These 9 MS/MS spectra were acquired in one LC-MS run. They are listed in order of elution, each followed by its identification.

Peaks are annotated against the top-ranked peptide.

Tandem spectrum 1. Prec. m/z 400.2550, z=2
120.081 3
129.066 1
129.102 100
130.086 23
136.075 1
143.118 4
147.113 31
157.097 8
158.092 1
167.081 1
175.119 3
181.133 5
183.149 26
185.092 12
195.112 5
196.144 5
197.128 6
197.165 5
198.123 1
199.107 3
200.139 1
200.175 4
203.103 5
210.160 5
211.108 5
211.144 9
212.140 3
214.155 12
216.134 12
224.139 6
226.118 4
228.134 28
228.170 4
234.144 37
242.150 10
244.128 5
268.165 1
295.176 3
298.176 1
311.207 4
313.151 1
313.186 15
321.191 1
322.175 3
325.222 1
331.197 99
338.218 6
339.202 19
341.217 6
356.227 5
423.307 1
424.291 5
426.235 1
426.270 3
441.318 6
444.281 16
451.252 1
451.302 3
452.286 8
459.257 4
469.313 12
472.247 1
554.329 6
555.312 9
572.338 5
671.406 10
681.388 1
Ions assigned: 147.113 -> y1 +K, 234.144 -> y2 +S, 331.197 -> y3 +P, 444.281 -> y4 +L, 572.338 -> y5 +Q, 671.406 -> y6 +V, 228.170 -> b2 +KV, 356.227 -> b3 +Q, 469.313 -> b4 +L, 129.102 -> y1-H2O, 130.086 -> y1-NH3, 216.134 -> y2-H2O, 313.186 -> y3-H2O, 426.270 -> y4-H2O, 554.329 -> y5-H2O, 555.312 -> y5-NH3, 210.160 -> b2-H2O, 211.144 -> b2-NH3, 338.218 -> b3-H2O, 339.202 -> b3-NH3, 451.302 -> b4-H2O, 452.286 -> b4-NH3, 200.175 -> a2, 441.318 -> a4, 157.097 -> int PS-CO, 167.081 -> int PS-H2O, 185.092 -> int PS, 200.139 -> int VQ-CO, 214.155 -> int QL-CO, 228.134 -> int VQ, 242.150 -> int QL, 298.176 -> int LPS, 341.217 -> int VQL, 426.235 -> int QLPS
Call: KVQLPSK
Confidence in the match: 0.99
Runners-up: -

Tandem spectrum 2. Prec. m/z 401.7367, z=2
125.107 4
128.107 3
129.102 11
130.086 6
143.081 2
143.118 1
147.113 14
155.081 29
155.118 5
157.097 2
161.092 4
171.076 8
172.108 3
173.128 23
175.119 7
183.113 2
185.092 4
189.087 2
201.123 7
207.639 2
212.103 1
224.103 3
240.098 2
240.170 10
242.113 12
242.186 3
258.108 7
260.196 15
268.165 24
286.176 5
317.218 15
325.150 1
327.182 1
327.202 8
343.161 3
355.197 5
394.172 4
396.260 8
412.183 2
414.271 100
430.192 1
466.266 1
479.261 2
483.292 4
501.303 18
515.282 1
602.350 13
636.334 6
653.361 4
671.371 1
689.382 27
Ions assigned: 147.113 -> y1 +K, 260.196 -> y2 +L, 317.218 -> y3 +G, 414.271 -> y4 +P, 207.639 -> y4(2+), 501.303 -> y5 +S, 602.350 -> y6 +T, 689.382 -> y7 +S, 201.123 -> b2 +LS, 129.102 -> y1-H2O, 130.086 -> y1-NH3, 242.186 -> y2-H2O, 396.260 -> y4-H2O, 483.292 -> y5-H2O, 671.371 -> y7-H2O, 183.113 -> b2-H2O, 173.128 -> a2, 155.081 -> int PG, 157.097 -> int SP-CO, 161.092 -> int ST-CO, 171.076 -> int ST-H2O, 185.092 -> int SP, 189.087 -> int ST, 224.103 -> int SPG-H2O, 242.113 -> int SPG, 268.165 -> int PGL, 343.161 -> int TSPG, 355.197 -> int SPGL
Call: LSTSPGLK
Confidence in the match: 0.99
Runners-up: -

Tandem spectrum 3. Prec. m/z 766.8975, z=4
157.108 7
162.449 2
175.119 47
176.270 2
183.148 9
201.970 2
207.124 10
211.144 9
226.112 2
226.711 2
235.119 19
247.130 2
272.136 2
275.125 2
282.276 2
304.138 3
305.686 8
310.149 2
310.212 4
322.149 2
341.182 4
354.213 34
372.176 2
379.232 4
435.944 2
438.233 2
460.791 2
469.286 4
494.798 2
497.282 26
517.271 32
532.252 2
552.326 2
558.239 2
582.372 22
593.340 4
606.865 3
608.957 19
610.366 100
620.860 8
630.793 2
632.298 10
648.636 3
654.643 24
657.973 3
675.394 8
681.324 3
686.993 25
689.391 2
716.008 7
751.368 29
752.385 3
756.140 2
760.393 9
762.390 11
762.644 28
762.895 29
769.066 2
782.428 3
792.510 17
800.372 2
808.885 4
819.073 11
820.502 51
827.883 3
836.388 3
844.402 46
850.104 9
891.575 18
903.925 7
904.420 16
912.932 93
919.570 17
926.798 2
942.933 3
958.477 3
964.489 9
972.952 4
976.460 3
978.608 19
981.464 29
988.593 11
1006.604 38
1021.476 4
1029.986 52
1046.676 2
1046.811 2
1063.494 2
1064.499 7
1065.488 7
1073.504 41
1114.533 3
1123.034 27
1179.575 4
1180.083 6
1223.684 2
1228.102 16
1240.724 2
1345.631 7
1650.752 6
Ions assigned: 175.119 -> y1 +R, 517.271 -> y4 +NID, 632.298 -> y5 +D, 760.393 -> y6 +K, 976.460 -> y8 +SE, 1063.494 -> y9 +S, 532.252 -> y9(2+), 1345.631 -> y12 +PAN, 751.368 -> y13(2+) +R, 808.885 -> y14(2+) +D, 844.402 -> y15(2+) +A, 912.932 -> y16(2+) +H, 608.957 -> y16(3+), 981.464 -> y17(2+) +H, 654.643 -> y17(3+), 1029.986 -> y18(2+) +P, 686.993 -> y18(3+), 1073.504 -> y19(2+) +S, 716.008 -> y19(3+), 1123.034 -> y20(2+) +V, 1179.575 -> y21(2+) +I, 1228.102 -> y22(2+) +P, 819.073 -> y22(3+), 497.282 -> b5, 610.366 -> b6 +I, 305.686 -> b6(2+), 354.213 -> b7(2+) +P, 820.502 -> b8 +I, 919.570 -> b9 +V, 1006.604 -> b10 +S, 552.326 -> b11(2+) +P, 1240.724 -> b12 +H, 620.860 -> b12(2+), 689.391 -> b13(2+) +H, 782.428 -> b15(2+) +AD, 769.066 -> b22(3+), 850.104 -> b24(3+) +KD, 157.108 -> y1-H2O, 272.136 -> y2-H2O, 800.372 -> y14-NH3(2+), 903.925 -> y16-H2O(2+), 904.420 -> y16-NH3(2+), 972.952 -> y17-NH3(2+), 1021.476 -> y18-NH3(2+), 1064.499 -> y19-H2O(2+), 1114.533 -> y20-NH3(2+), 593.340 -> b6-NH3, 988.593 -> b10-H2O, 494.798 -> b10-H2O(2+), 1223.684 -> b12-NH3, 469.286 -> a5, 582.372 -> a6, 792.510 -> a8, 891.575 -> a9, 978.608 -> a10, 762.390 -> precursor-H2O(4+), 762.644 -> precursor-NH3(4+), 183.148 -> int IP-CO, 207.124 -> int PH-CO, 211.144 -> int IP, 235.119 -> int PH, 247.130 -> int HH-CO, 275.125 -> int HH, 304.138 -> int SPH-H2O, 310.212 -> int PIV, 322.149 -> int SPH, 341.182 -> int PTAA, 372.176 -> int PHH, 558.239 -> int PHHAD, 762.895 -> precursor-NH3(4+) iso1, 1180.083 -> y21(2+) iso1
Call: RPTAAIPIVSPHHADRPANSSEKDNIDR
Confidence in the match: 0.99
Runners-up: -

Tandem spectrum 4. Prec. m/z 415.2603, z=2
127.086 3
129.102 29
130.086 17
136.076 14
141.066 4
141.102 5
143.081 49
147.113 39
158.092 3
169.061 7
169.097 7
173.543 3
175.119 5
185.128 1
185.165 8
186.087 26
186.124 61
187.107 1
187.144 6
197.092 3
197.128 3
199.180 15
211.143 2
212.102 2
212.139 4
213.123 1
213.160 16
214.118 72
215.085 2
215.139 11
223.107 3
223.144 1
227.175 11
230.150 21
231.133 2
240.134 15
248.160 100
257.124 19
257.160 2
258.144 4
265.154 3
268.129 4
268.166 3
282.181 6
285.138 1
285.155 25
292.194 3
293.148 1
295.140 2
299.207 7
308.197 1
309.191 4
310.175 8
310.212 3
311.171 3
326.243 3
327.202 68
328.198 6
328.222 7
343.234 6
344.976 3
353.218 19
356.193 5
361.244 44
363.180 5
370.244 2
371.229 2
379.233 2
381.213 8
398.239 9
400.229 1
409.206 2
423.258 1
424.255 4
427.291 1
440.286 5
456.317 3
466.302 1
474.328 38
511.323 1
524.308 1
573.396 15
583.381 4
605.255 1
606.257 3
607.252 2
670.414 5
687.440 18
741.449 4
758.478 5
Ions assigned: 147.113 -> y1 +K, 248.160 -> y2 +T, 361.244 -> y3 +I, 474.328 -> y4 +L, 573.396 -> y5 +V, 687.440 -> y6 +N, 758.478 -> y7 +A, 143.081 -> b2 +AA, 257.124 -> b3 +N, 356.193 -> b4 +V, 129.102 -> y1-H2O, 130.086 -> y1-NH3, 230.150 -> y2-H2O, 231.133 -> y2-NH3, 343.234 -> y3-H2O, 456.317 -> y4-H2O, 670.414 -> y6-NH3, 741.449 -> y7-NH3, 371.229 -> y7-NH3(2+), 328.198 -> a4, 158.092 -> int AN-CO, 185.165 -> int VL-CO, 186.087 -> int AN, 186.124 -> int NV-CO, 187.144 -> int IT-CO, 197.128 -> int IT-H2O, 199.180 -> int LI-CO, 213.160 -> int VL, 214.118 -> int NV, 215.139 -> int IT, 227.175 -> int LI, 285.155 -> int ANV, 310.212 -> int LIT-H2O, 326.243 -> int VLI, 327.202 -> int NVL, 328.222 -> int LIT, 398.239 -> int ANVL, 427.291 -> int VLIT, 440.286 -> int NVLI
Call: AANVLITK
Confidence in the match: 0.99
Runners-up: -

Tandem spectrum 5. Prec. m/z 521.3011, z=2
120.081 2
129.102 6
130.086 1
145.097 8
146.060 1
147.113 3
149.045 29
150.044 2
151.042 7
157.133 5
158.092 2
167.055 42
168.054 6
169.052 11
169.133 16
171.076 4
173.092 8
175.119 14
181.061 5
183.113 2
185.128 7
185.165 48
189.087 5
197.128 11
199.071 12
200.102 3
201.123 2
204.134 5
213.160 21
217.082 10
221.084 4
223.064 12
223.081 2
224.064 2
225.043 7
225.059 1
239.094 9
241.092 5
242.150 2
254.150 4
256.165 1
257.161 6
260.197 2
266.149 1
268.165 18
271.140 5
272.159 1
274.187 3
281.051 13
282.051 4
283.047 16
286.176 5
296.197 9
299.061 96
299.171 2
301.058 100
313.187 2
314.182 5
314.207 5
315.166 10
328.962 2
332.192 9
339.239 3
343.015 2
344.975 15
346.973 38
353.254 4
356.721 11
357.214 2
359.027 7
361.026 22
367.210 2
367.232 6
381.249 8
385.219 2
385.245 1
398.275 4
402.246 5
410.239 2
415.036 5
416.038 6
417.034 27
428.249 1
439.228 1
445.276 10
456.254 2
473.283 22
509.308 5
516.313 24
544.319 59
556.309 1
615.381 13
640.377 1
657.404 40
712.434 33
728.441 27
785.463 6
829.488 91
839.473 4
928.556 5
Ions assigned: 147.113 -> y1 +K, 204.134 -> y2 +G, 332.192 -> y3 +Q, 445.276 -> y4 +L, 516.313 -> y5 +A, 615.381 -> y6 +V, 712.434 -> y7 +P, 356.721 -> y7(2+), 217.082 -> b2 +ES, 129.102 -> y1-H2O, 130.086 -> y1-NH3, 314.182 -> y3-H2O, 315.166 -> y3-NH3, 428.249 -> y4-NH3, 199.071 -> b2-H2O, 189.087 -> a2
Call: ESIPVALQGK
Confidence in the match: 0.90
Runners-up: -
Probably mixed in: LVTAIAAQVR (2+), giving 175.119 -> y1, 213.160 -> b2, 274.187 -> y2, 314.207 -> b3, 385.245 -> b4, 402.246 -> y3, 473.283 -> y4, 544.319 -> y5, 657.404 -> y6, 728.441 -> y7, 829.488 -> y8, 928.556 -> y9

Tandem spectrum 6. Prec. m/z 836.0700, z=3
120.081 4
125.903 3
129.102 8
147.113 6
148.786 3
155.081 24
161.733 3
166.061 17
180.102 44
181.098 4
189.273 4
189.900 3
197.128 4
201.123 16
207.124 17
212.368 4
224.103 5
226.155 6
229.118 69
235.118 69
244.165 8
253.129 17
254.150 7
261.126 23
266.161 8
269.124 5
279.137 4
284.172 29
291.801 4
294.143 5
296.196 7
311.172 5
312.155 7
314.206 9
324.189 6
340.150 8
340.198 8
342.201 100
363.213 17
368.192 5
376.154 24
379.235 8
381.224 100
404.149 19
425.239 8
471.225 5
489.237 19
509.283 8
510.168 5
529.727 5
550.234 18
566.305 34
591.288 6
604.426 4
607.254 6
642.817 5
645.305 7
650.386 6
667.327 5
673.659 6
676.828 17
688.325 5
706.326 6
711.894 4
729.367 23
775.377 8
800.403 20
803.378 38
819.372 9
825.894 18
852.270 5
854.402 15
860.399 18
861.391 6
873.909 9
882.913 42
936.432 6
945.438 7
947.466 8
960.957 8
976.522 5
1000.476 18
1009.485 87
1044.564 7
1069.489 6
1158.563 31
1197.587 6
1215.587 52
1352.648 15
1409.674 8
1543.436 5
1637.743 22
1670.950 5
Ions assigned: 147.113 -> y1 +K, 284.172 -> y2 +H, 381.224 -> y3 +P, 509.283 -> y5 +GA, 566.305 -> y6 +G, 729.367 -> y7 +Y, 800.403 -> y8 +A, 947.466 -> y9 +F, 1158.563 -> y11 +PN, 1215.587 -> y12 +G, 1352.648 -> y13 +H, 676.828 -> y13(2+), 1409.674 -> y14 +G, 825.894 -> y17(2+) +PGS, 854.402 -> y18(2+) +G, 882.913 -> y19(2+) +G, 960.957 -> y21(2+) +GV, 1009.485 -> y22(2+) +P, 229.118 -> b2 +LD, 342.201 -> b3 +L, 489.237 -> b4 +M[+15.9949], 129.102 -> y1-H2O, 266.161 -> y2-H2O, 363.213 -> y3-H2O, 873.909 -> y19-H2O(2+), 1000.476 -> y22-H2O(2+), 324.189 -> b3-H2O, 425.239 -> b4-CH4SO, 471.225 -> b4-H2O, 201.123 -> a2, 314.206 -> a3, 155.081 -> int PG, 207.124 -> int PH-CO, 235.118 -> int PH, 254.150 -> int PGV, 261.126 -> int LM[+15.9949], 269.124 -> int GPN, 311.172 -> int PGVG, 368.192 -> int PGVGG, 376.154 -> int DLM[+15.9949], 120.081 -> immonium F
Call: LDLM[+15.9949]PGVGGPGSGHGPNFAYGGAPHK
Confidence in the match: 0.99
Runners-up: -

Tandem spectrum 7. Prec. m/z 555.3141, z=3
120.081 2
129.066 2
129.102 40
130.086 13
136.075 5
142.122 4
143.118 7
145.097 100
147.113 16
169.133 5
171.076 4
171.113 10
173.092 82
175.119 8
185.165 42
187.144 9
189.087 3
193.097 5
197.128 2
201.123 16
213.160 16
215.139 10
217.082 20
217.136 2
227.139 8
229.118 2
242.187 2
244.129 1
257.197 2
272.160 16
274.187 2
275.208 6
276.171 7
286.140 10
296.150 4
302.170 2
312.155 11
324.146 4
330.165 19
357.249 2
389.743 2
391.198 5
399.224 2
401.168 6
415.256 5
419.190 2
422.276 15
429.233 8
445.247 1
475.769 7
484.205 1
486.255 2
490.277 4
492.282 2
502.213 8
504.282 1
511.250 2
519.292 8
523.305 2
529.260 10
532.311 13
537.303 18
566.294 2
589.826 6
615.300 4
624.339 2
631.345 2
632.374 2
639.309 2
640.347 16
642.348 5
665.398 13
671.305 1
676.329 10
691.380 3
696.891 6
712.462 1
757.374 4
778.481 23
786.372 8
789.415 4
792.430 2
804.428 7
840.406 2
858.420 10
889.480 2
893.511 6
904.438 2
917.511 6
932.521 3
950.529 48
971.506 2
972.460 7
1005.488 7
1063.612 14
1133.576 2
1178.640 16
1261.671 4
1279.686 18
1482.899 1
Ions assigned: 147.113 -> y1 +K, 275.208 -> y2 +K, 422.276 -> y3 +F, 537.303 -> y4 +D, 665.398 -> y5 +K, 778.481 -> y6 +I, 389.743 -> y6(2+), 893.511 -> y7 +D, 950.529 -> y8 +G, 475.769 -> y8(2+), 1063.612 -> y9 +I, 532.311 -> y9(2+), 1178.640 -> y10 +D, 589.826 -> y10(2+), 1279.686 -> y11 +T, 640.347 -> y11(2+), 696.891 -> y12(2+) +I, 173.092 -> b2 +TA, 272.160 -> b3 +V, 129.102 -> y1-H2O, 130.086 -> y1-NH3, 257.197 -> y2-H2O, 519.292 -> y4-H2O, 932.521 -> y8-H2O, 523.305 -> y9-H2O(2+), 1261.671 -> y11-H2O, 631.345 -> y11-H2O(2+), 145.097 -> a2, 143.118 -> int AV-CO, 171.113 -> int AV, 185.165 -> int VI-CO, 187.144 -> int IT-CO, 189.087 -> int TD-CO, 197.128 -> int IT-H2O, 201.123 -> int DI-CO, 213.160 -> int VI, 215.139 -> int IT, 217.082 -> int TD, 229.118 -> int DI, 242.187 -> int IK, 244.129 -> int KD, 276.171 -> int FK, 286.140 -> int DIG, 312.155 -> int ITD-H2O, 330.165 -> int ITD, 391.198 -> int KDF, 399.224 -> int IGDI, 401.168 -> int DIGD, 429.233 -> int VITD, 504.282 -> int IKDF, 120.081 -> immonium F
Call: TAVITDIGDIKDFKK
Confidence in the match: 0.99
Runners-up: -

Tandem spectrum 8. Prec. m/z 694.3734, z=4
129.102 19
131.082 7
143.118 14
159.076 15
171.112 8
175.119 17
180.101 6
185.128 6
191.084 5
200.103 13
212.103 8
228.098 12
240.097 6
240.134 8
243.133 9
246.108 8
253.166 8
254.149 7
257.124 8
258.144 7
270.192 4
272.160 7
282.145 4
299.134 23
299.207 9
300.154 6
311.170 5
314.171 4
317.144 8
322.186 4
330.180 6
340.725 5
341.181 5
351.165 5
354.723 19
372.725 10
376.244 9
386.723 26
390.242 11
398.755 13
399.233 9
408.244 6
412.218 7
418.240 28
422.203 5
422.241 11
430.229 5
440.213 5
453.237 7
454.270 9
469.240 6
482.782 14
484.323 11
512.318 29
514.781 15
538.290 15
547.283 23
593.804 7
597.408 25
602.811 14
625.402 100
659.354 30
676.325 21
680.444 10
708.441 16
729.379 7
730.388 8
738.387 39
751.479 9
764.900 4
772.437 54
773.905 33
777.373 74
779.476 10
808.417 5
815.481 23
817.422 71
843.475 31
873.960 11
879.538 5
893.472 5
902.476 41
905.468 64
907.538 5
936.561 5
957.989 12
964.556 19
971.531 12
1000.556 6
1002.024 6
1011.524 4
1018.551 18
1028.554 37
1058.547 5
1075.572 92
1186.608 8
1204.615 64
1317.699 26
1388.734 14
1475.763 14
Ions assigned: 175.119 -> y1 +R, 418.240 -> y4 +GSV, 547.283 -> y5 +E, 676.325 -> y6 +E, 777.373 -> y7 +T, 905.468 -> y8 +K, 453.237 -> y8(2+), 1018.551 -> y9 +L, 1075.572 -> y10 +G, 538.290 -> y10(2+), 1204.615 -> y11 +E, 602.811 -> y11(2+), 1317.699 -> y12 +L, 659.354 -> y12(2+), 1388.734 -> y13 +A, 1475.763 -> y14 +S, 738.387 -> y14(2+), 773.905 -> y15(2+) +A, 817.422 -> y16(2+) +S, 873.960 -> y17(2+) +L, 902.476 -> y18(2+) +G, 1002.024 -> y20(2+) +AQ, 270.192 -> b2 +LR, 399.233 -> b3 +E, 512.318 -> b4 +L, 625.402 -> b5 +L, 772.437 -> b6 +M[+15.9949], 386.723 -> b6(2+), 843.475 -> b7 +A, 422.241 -> b7(2+), 971.531 -> b8 +Q, 1028.554 -> b9 +G, 514.781 -> b9(2+), 1058.547 -> y10-NH3, 1186.608 -> y11-H2O, 593.804 -> y11-H2O(2+), 764.900 -> y15-H2O(2+), 808.417 -> y16-H2O(2+), 893.472 -> y18-H2O(2+), 957.989 -> y19-NH3(2+), 253.166 -> b2-NH3, 708.441 -> b6-CH4SO, 779.476 -> b7-CH4SO, 907.538 -> b8-CH4SO, 964.556 -> b9-CH4SO, 1011.524 -> b9-NH3, 484.323 -> a4, 597.408 -> a5, 815.481 -> a7, 1000.556 -> a9, 131.082 -> int SA-CO, 143.118 -> int GL-CO, 159.076 -> int SA, 171.112 -> int GL, 185.128 -> int AL, 200.103 -> int AQ, 228.098 -> int SAS-H2O, 240.134 -> int GLS-H2O, 243.133 -> int EL, 246.108 -> int SAS, 254.149 -> int LSA-H2O, 257.124 -> int AQG, 258.144 -> int GLS, 272.160 -> int LSA, 282.145 -> int LEG-H2O, 299.207 -> int GLK, 300.154 -> int LEG, 314.171 -> int ALE, 317.144 -> int SASA
Call: LRELLM[+15.9949]AQGLSASALEGLKTEEGSVR
Confidence in the match: 0.99
Runners-up: -

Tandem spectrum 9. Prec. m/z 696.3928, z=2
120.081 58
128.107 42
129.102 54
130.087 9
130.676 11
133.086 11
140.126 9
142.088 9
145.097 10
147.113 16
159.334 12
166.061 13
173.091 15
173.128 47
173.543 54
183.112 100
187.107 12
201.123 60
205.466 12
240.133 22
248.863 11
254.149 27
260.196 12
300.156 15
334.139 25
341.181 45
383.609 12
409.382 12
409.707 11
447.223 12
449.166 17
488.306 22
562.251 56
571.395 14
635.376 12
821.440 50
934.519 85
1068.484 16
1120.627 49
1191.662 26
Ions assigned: 147.113 -> y1 +K, 260.196 -> y2 +L, 488.306 -> y4 +DL, 635.376 -> y5 +F, 821.440 -> y7 +DA, 934.519 -> y8 +L, 1120.627 -> y10 +SV, 1191.662 -> y11 +A, 201.123 -> b2 +VT, 129.102 -> y1-H2O, 130.087 -> y1-NH3, 183.112 -> b2-H2O, 254.149 -> b3-H2O, 341.181 -> b4-H2O, 173.128 -> a2, 145.097 -> int TA-CO, 173.091 -> int TA, 187.107 -> int SV, 300.156 -> int LDA, 334.139 -> int DAF, 447.223 -> int LDAF, 449.166 -> int DAFD, 120.081 -> immonium F
Call: VTASVLDAFDLLK
Confidence in the match: 0.99
Runners-up: -

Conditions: Digested with trypsin. MS instrument: Orbitrap Fusion.